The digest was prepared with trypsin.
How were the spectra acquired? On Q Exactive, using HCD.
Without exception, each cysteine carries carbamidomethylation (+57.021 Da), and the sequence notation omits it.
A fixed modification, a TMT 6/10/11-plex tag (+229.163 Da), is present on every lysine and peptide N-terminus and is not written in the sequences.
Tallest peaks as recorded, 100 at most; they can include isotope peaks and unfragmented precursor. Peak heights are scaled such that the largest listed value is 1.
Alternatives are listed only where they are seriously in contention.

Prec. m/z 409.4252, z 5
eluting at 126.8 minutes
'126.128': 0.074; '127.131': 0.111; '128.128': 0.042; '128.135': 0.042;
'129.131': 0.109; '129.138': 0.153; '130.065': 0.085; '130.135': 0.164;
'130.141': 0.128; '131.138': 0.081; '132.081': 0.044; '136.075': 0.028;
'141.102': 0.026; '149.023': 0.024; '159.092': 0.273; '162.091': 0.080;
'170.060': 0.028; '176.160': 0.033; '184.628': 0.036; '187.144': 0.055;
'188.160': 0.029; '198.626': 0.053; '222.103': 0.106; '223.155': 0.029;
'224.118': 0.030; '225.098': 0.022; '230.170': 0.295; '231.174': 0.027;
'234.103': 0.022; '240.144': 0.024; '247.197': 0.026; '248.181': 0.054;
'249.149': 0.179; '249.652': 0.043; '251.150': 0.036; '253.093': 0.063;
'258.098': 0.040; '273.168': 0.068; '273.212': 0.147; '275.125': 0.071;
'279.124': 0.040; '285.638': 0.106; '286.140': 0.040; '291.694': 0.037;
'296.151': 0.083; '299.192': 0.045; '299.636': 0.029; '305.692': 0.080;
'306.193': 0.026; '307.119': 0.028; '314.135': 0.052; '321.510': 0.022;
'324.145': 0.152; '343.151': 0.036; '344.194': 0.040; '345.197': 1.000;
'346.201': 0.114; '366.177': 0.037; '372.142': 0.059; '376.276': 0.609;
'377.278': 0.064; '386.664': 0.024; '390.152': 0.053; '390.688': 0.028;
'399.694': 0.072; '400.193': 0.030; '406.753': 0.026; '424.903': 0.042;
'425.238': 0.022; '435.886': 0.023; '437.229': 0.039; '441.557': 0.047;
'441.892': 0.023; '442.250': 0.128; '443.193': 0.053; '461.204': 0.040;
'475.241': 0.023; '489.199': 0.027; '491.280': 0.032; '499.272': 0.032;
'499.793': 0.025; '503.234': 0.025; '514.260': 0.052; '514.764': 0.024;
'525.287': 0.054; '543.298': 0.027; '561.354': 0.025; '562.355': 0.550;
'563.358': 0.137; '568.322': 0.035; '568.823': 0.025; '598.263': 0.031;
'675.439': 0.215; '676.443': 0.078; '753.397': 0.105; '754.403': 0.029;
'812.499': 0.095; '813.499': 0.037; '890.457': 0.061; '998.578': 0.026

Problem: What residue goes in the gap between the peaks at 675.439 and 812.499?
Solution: Difference 137.060, in line with histidine (H) (residue mass 137.059).

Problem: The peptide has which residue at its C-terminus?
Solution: Residue: lysine (K).

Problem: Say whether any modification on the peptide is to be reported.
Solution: No.

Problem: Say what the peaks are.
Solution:
376.28 y1
562.36 y2
675.44 y3
812.50 y4
406.75 y4++
998.58 y5
499.79 y5++
568.32 y6++
424.90 y7+++
345.20 b1
442.25 b2
543.30 b3
273.17 y2-NH3++
491.28 y5-NH3++
525.29 b3-H2O
753.40 b5-H2O
890.46 b6-H2O
514.26 b7-H2O++
223.16 internal-HL-CO
225.10 internal-DH-CO
251.15 internal-HL
253.09 internal-DH
275.13 internal-HH
296.15 internal-HW-CO
324.15 internal-HW
366.18 internal-LDH
390.15 internal-DHH
437.23 internal-WHL
461.20 internal-HHW
503.23 internal-LDHH
598.26 internal-HHWH
159.09 W immonium
230.17 tag ion
126.13 reporter
127.13 reporter
128.13 reporter
128.14 reporter
129.13 reporter
129.14 reporter
130.14 reporter
130.14 reporter
131.14 reporter
231.17 tag ion M+1
346.20 b1 M+1
377.28 y1 M+1
425.24 y7+++ M+1
514.76 b7-H2O++ M+1
563.36 y2 M+1
568.82 y6++ M+1
676.44 y3 M+1
754.40 b5-H2O M+1
813.50 y4 M+1

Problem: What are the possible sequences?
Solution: DPTLDHHWHLWK
Est. probability: 0.99

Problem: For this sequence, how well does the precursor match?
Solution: The theoretical value, m/z 409.4251, yields a relative error of +0.2 ppm.

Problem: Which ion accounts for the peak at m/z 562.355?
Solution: The ion y2 accounts for m/z 562.355: the last 2 residues (WK), charge 1+.

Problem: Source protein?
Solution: Cathepsin S (CTSS, P25774), residues 21 to 32.